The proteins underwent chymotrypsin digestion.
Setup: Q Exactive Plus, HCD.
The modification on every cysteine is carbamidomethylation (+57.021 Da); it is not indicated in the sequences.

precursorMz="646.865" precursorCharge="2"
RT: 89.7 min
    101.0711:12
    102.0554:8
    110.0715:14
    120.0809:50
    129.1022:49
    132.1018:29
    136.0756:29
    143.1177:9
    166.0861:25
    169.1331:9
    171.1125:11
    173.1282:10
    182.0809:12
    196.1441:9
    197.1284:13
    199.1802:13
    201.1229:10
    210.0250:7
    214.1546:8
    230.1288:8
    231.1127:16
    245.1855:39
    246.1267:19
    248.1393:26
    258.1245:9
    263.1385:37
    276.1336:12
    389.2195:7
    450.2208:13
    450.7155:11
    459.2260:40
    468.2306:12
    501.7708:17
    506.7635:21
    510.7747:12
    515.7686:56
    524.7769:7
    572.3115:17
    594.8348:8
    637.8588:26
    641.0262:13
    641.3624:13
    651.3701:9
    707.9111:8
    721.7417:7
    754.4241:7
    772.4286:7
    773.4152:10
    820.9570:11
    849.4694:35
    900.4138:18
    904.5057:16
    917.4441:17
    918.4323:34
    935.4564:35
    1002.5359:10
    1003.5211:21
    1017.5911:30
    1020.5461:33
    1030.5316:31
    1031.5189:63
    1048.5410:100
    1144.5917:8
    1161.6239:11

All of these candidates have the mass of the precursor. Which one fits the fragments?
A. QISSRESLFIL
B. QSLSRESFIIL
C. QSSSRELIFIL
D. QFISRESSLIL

Candidate D, QFISRESSLIL.

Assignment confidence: very high
Marked peaks:
* 132.1018 = y1
* 245.1855 = y2
* 904.5057 = y8
* 1017.5911 = y9
* 276.1336 = b2
* 389.2195 = b3
* 935.4564 = b8
* 468.2306 = b8 2+
* 1048.5410 = b9
* 524.7769 = b9 2+
* 1161.6239 = b10
* 258.1245 = b2-H2O
* 459.2260 = b4-NH3
* 917.4441 = b8-H2O
* 918.4323 = b8-NH3
* 1030.5316 = b9-H2O
* 1031.5189 = b9-NH3
* 515.7686 = b9-H2O 2+
* 1144.5917 = b10-NH3
* 572.3115 = b10-H2O 2+
* 101.0711 = a1
* 248.1393 = a2
* 1020.5461 = a9
* 637.8588 = prec-H2O 2+
* 173.1282 = internal-IS-CO
* 201.1229 = internal-IS
* 102.0554 = imm. E
* 120.0809 = imm. F